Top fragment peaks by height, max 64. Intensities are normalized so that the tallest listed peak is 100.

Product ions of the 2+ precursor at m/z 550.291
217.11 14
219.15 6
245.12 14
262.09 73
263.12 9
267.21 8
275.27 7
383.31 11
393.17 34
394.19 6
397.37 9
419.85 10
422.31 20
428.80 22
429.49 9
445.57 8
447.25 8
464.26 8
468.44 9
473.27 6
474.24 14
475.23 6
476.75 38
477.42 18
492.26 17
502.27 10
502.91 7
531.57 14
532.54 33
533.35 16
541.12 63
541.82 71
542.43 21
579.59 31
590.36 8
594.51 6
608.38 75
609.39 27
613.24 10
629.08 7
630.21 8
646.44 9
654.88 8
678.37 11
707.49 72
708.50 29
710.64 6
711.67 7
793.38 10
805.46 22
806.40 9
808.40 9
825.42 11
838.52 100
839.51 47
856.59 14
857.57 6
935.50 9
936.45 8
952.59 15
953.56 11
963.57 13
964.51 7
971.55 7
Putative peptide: FNMVWFKK
Estimated probability: 99%
Monoisotopic mass: 1098.5685 Da | Matched intensity: 58% | Backbone bonds with an ion: 6 of 7 | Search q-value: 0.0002 | Order not shown by the fragments: none
Peak identities: 245.12 [b2-NH3]; 262.09 [b2]; 275.27 [y2]; 393.17 [b3]; 394.19 [b3 isotope]; 419.85 [y6^2+]; 422.31 [y3]; 464.26 [a4]; 474.24 [b4-H2O]; 476.75 [y7^2+]; 492.26 [b4]; 541.12 [precursor-H2O^2+]; 590.36 [y4-H2O]; 608.38 [y4]; 609.39 [y4 isotope]; 678.37 [b5]; 707.49 [y5]; 708.50 [y5 isotope]; 808.40 [b6-NH3]; 825.42 [b6]; 838.52 [y6]; 839.51 [y6 isotope]; 935.50 [b7-H2O or y7-NH3]; 952.59 [y7]

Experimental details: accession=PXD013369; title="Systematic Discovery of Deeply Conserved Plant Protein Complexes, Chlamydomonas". Taxonomy: Chlamydomonas reinhardtii. Conditions of this sample: run type: fraction series; strain: UTEX 2337 (cell wall-less); material: whole cells; extract: nuclear extract (CelLytic PN kit); method: size exclusion fractionation (BioSep-SEC-s4000), Orbitrap Fusion; fraction: 27. Proteins were cut into peptides with trypsin. Fragment tolerance: 0.5 m/z.